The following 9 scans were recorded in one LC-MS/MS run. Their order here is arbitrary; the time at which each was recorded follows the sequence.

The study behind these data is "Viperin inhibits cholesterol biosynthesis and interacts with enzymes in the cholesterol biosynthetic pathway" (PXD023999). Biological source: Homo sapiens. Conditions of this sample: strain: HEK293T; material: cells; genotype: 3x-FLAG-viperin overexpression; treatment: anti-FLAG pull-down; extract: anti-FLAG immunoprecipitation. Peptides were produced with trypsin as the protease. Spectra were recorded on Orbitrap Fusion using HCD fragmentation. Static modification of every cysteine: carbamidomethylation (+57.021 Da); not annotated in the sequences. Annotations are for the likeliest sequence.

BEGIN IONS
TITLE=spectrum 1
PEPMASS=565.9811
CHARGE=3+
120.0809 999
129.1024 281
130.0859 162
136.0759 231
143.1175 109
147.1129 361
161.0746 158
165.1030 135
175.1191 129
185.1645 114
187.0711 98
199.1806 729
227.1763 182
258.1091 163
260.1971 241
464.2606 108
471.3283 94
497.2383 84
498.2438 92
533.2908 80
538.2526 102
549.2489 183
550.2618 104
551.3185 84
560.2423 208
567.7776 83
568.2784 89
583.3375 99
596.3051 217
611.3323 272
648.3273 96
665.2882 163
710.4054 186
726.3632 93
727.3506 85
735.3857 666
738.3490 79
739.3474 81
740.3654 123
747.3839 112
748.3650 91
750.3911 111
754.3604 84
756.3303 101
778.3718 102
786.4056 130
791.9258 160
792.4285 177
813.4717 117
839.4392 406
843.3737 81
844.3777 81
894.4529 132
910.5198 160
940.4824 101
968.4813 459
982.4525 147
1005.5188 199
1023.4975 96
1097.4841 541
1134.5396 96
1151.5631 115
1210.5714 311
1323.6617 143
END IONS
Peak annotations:
129.1024 y1-H2O
130.0859 y1-NH3
147.1129 y1
199.1806 a2
227.1763 b2
260.1971 y2
538.2526 PPIDD internal
596.3051 b11-NH3²⁺
735.3857 y13²⁺
786.4056 b7
791.9258 y14²⁺
792.4285 y14²⁺ iso1
813.4717 y7
910.5198 y8
1323.6617 b12
Candidate sequences:
  LLSSDRNPPIDDLIK, probability 0.99
Eluted at 93.5 min

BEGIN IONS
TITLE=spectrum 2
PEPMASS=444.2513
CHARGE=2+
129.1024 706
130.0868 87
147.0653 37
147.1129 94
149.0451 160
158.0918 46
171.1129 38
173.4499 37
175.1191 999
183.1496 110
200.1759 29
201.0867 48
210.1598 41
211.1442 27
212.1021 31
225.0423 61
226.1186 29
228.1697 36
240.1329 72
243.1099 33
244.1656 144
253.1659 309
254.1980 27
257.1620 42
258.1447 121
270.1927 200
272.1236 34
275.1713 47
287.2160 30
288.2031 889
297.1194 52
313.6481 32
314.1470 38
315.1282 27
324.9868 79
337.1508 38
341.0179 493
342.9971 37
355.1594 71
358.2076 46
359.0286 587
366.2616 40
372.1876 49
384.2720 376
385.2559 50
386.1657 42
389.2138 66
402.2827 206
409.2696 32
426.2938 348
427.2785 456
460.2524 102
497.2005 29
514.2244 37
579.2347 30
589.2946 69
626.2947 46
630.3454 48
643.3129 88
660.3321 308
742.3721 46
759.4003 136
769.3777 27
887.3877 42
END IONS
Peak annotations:
129.1024 y1-H2O
130.0868 y1-NH3
147.1129 y1
200.1759 a2
210.1598 b2-H2O
211.1442 b2-NH3
228.1697 b2
257.1620 y2-H2O
258.1447 y2-NH3
275.1713 y2
372.1876 y3-NH3
389.2138 y3
460.2524 y4
589.2946 y5
660.3321 y6
742.3721 y7-NH3
759.4003 y7
Candidate sequences:
  KVAEANQK, probability 0.99
Eluted at 21.1 min

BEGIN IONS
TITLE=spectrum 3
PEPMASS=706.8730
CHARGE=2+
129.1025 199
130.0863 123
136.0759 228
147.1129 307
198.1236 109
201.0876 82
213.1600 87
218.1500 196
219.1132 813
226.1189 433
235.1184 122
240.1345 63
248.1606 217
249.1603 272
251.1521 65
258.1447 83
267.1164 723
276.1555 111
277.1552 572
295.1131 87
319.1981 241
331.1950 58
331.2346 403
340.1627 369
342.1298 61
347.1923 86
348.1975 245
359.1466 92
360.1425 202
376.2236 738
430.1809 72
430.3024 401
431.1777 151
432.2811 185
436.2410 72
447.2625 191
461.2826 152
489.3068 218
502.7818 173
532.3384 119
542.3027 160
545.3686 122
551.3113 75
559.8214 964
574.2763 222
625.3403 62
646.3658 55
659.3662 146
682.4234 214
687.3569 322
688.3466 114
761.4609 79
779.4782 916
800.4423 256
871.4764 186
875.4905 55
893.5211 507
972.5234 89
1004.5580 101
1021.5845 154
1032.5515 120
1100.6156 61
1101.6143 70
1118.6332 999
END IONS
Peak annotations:
129.1025 y1-H2O
130.0863 y1-NH3
136.0759 immonium Y
147.1129 y1
198.1236 PQ-CO internal
226.1189 PQ internal
235.1184 PH internal
248.1606 y2
251.1521 HI internal
267.1164 a2
295.1131 b2
319.1981 y3
340.1627 PQN internal
432.2811 y4
447.2625 y8²⁺
502.7818 y9-NH3²⁺
545.3686 y5
551.3113 y10-NH3²⁺
559.8214 y10²⁺
574.2763 PQNPH internal
625.3403 y11²⁺
682.4234 y6
687.3569 PQNPHI internal
761.4609 y7-H2O
779.4782 y7
893.5211 y8
1004.5580 y9-NH3
1021.5845 y9
1100.6156 y10-H2O
1101.6143 y10-NH3
1118.6332 y10
Candidate sequences:
  YMPQNPHIIATK, probability 0.99
Eluted at 58.1 min

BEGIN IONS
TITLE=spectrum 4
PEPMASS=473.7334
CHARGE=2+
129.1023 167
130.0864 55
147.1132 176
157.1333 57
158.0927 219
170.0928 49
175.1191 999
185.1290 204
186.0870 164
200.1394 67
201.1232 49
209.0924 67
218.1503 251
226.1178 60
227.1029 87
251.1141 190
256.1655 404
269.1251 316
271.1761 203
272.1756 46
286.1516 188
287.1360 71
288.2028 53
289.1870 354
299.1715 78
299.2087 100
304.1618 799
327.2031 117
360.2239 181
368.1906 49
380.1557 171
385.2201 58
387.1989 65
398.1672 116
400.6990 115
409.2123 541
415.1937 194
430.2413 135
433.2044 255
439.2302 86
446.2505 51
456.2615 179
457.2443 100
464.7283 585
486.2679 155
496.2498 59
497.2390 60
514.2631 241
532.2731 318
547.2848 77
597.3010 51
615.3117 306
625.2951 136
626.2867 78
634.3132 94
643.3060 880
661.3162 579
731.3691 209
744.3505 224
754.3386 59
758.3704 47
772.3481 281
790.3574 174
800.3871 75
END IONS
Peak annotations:
158.0927 y1-NH3
175.1191 y1
269.1251 b2-NH3
286.1516 b2
287.1360 y2-NH3
304.1618 y2
385.2201 REV internal
387.1989 a3
398.1672 b3-NH3
400.6990 y6-NH3²⁺
409.2123 y6²⁺
415.1937 b3
433.2044 y3
464.7283 parent-H2O²⁺
486.2679 a4
496.2498 b4-H2O
497.2390 b4-NH3
514.2631 b4
532.2731 y4
615.3117 a5
625.2951 b5-H2O
643.3060 b5
661.3162 y5
744.3505 a6
754.3386 b6-H2O
772.3481 b6
800.3871 y6-NH3
Candidate sequences:
  EREVEER, probability 0.99
Eluted at 24.8 min

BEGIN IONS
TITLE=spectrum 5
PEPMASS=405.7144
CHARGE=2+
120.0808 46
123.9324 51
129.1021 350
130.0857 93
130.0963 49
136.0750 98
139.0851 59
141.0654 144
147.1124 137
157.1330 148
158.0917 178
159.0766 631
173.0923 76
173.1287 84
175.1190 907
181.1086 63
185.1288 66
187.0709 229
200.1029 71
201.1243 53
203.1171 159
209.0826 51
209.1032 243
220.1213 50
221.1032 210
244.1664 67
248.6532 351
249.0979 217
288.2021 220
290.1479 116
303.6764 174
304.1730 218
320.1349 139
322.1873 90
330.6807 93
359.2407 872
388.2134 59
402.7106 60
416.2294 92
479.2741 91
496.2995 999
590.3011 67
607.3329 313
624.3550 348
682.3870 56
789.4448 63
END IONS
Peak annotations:
157.1330 AL-CO internal
158.0917 y1-NH3
159.0766 a2
175.1190 y1
181.1086 HA-CO internal
185.1288 AL internal
187.0709 b2
200.1029 AQ internal
209.1032 HA internal
248.6532 y4²⁺
288.2021 y2
304.1730 y5-NH3²⁺
322.1873 HAL internal
359.2407 y3
479.2741 y4-NH3
496.2995 y4
607.3329 y5-NH3
624.3550 y5
Candidate sequences:
  DAQHALR, probability 0.99
Eluted at 28.8 min

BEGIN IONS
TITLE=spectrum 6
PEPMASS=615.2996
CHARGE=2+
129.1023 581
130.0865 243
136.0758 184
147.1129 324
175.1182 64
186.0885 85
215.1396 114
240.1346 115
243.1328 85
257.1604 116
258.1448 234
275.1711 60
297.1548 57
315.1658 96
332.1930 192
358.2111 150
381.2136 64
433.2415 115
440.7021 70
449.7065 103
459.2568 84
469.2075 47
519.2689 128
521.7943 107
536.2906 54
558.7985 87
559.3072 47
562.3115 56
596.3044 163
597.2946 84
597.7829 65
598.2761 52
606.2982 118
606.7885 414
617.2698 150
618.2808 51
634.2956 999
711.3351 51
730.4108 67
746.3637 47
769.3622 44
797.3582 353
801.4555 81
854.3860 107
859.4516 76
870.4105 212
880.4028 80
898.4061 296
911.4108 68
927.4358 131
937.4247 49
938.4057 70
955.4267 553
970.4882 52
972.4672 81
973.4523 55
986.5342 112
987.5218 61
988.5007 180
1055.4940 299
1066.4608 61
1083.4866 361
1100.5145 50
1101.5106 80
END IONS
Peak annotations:
129.1023 y1-H2O
130.0865 y1-NH3
136.0758 immonium Y
147.1129 y1
186.0885 GQ internal
257.1604 y2-H2O
258.1448 y2-NH3
275.1711 y2
315.1658 y3-NH3
332.1930 y3
433.2415 y4
440.7021 b7-H2O²⁺
449.7065 b7²⁺
469.2075 b8-H2O²⁺
519.2689 b4
596.3044 y5
606.2982 parent-H2O²⁺
606.7885 parent-NH3²⁺
617.2698 b5-NH3
634.2956 b5
711.3351 y6
769.3622 a6
797.3582 b6
870.4105 a7
880.4028 b7-H2O
898.4061 b7
927.4358 a8
937.4247 b8-H2O
938.4057 b8-NH3
955.4267 b8
1055.4940 a9
1066.4608 b9-NH3
1083.4866 b9
Candidate sequences:
  RSFQDYTGQK, probability 0.99
Likely co-fragmented peptide: LEGQATAVTPNK/2 at m/z 614.83, with b2 243.1328, y3 358.2111, y4 459.2568, y7 730.4108, y10 986.5342
Eluted at 43.5 min

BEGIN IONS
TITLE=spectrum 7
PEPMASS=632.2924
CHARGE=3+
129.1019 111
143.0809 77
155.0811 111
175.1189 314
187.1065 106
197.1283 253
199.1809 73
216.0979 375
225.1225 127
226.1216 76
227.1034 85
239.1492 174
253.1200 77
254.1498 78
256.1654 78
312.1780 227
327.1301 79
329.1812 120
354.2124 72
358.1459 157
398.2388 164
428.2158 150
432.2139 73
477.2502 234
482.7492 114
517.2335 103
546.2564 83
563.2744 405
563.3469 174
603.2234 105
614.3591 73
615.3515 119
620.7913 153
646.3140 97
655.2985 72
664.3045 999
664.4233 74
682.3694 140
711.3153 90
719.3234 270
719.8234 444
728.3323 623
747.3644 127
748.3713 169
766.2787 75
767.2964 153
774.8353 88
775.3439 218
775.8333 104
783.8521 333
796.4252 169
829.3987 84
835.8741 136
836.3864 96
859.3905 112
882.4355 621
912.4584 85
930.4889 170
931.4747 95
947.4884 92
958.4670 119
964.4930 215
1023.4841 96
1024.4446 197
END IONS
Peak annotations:
175.1189 y1
197.1283 a2
216.0979 SQ internal
225.1225 b2
312.1780 y2
329.1812 LSQ internal
477.2502 y7²⁺
563.2744 y9²⁺
620.7913 y10²⁺
655.2985 b6
664.3045 y11²⁺
682.3694 y5
719.3234 b13-NH3²⁺
719.8234 y12-NH3²⁺
728.3323 y12²⁺
835.8741 y14²⁺
Candidate sequences:
  [Gln->pyro-Glu]-QLSQQSDGDRDLQEHR, probability 0.99
Eluted at 51.5 min

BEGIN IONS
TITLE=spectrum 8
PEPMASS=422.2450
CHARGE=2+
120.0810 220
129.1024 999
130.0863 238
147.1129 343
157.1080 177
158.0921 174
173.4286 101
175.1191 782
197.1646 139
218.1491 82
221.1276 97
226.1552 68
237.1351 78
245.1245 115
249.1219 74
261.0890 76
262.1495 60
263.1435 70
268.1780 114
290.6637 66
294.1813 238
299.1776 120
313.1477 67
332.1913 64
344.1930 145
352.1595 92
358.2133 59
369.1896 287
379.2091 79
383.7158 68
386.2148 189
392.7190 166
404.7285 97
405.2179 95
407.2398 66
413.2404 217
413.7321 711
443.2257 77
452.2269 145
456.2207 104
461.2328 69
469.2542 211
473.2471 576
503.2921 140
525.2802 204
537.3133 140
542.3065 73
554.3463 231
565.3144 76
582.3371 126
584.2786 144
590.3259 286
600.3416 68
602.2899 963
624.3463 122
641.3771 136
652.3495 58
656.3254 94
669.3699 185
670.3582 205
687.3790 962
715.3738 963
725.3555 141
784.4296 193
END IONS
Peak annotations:
157.1080 y1-H2O
158.0921 y1-NH3
175.1191 y1
237.1351 b2-NH3
245.1245 y2-NH3
262.1495 y2
344.1930 y6²⁺
358.2133 y3-NH3
413.2404 parent-H2O²⁺
413.7321 parent-NH3²⁺
452.2269 b4-NH3
469.2542 b4
503.2921 y4
565.3144 b5-NH3
582.3371 b5
590.3259 y5
641.3771 a6
669.3699 b6
670.3582 y6-NH3
687.3790 y6
Candidate sequences:
  RPSQLSR, probability 0.99
Eluted at 27.3 min

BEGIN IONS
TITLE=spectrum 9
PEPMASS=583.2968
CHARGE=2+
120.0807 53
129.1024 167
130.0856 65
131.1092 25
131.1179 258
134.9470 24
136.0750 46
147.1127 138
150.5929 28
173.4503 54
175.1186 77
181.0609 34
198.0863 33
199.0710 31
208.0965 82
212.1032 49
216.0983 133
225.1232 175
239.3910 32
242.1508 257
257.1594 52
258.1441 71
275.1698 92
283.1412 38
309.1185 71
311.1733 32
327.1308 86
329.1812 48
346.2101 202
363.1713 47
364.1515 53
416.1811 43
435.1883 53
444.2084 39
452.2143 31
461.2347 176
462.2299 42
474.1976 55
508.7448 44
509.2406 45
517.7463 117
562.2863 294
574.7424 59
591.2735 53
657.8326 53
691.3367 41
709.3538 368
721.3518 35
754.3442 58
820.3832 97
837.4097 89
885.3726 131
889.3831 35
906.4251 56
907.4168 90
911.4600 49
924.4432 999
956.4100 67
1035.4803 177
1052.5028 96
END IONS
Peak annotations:
120.0807 immonium F
129.1024 y1-H2O
130.0856 y1-NH3
147.1127 y1
198.0863 QS-H2O internal
216.0983 QS internal
225.1232 b2-NH3
242.1508 b2
257.1594 y2-H2O
258.1441 y2-NH3
275.1698 y2
311.1733 b3-H2O
329.1812 b3
346.2101 y3
364.1515 FTD internal
416.1811 TDAQ internal
435.1883 FTDA internal
444.2084 y4-NH3
461.2347 y4
517.7463 y9-H2O²⁺
562.2863 y5
691.3367 y6-H2O
709.3538 y6
820.3832 b7
837.4097 y7
906.4251 y8-H2O
907.4168 y8-NH3
924.4432 y8
1035.4803 y9-NH3
1052.5028 y9
Candidate sequences:
  IQSQFTDAQK, probability 0.99
Eluted at 46.5 min